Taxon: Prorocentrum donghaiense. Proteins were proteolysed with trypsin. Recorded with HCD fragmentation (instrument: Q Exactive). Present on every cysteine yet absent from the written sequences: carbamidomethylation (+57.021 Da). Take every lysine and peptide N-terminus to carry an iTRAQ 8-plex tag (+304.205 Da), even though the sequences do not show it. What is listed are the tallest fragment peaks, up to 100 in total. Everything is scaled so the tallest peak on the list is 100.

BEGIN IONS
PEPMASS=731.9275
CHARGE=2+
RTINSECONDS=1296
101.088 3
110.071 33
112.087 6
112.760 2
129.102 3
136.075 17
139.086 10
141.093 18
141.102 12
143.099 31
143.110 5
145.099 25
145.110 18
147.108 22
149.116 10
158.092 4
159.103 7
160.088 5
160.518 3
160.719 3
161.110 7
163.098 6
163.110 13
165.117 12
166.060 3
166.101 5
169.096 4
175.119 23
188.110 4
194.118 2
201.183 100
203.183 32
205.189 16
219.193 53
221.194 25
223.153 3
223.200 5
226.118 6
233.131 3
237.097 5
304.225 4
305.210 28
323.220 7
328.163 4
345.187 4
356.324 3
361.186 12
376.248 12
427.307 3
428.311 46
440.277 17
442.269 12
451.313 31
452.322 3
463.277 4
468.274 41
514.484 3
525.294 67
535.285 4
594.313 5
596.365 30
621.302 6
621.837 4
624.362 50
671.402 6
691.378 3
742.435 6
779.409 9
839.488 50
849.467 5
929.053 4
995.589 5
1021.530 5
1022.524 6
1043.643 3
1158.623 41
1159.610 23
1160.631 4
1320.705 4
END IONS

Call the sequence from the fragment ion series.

Precursor neutral mass is 1461.840 Da (m/z 731.9275, charge state 2+).

y ladder, read from the C-terminal end, beginning with water plus a proton (19.018):
y1 451.313: +432.295 = K(+304.21)
y3 671.402: +220.089 = perhaps G + Y (order unknown)
y4 742.435: +71.033 = A
y5 839.488: +97.053 = P
Between the last y ion and the whole peptide (MH+): 623.36 = perhaps R + Y, after taking off the terminal +304.21 (order unknown)

b ladder (N-terminus first), start = proton (1.007):
b1 468.274: +467.267 = Y with the terminal +304.21
b2 525.294: +57.020 = G
b3 624.362: +99.068 = V
b(n) 849.467: +225.105 = perhaps P + Q (order unknown)
Last b -> MH+ - H2O (whole peptide): 595.37 = perhaps K(+304.21) + Y (order unknown)

b 849.467 plus y 671.402 differs from the neutral mass plus two protons by 57.01 = G
b 849.467 plus y 451.313 differs from the neutral mass plus two protons by 163.08 = Y

Record: peptide YGVPAGYK, matched; mass 1461.844 Da, calculated.

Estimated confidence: 99%
Annotated peaks: 451.313 is y1 | 671.402 is y3 | 742.435 is y4 | 839.488 is y5 | 468.274 is b1 | 525.294 is b2 | 624.362 is b3 | 849.467 is b6 | 440.277 is a1 | 596.365 is a3 | 226.118 is int. PAG | 136.075 is immonium Y | 305.210 is intact tag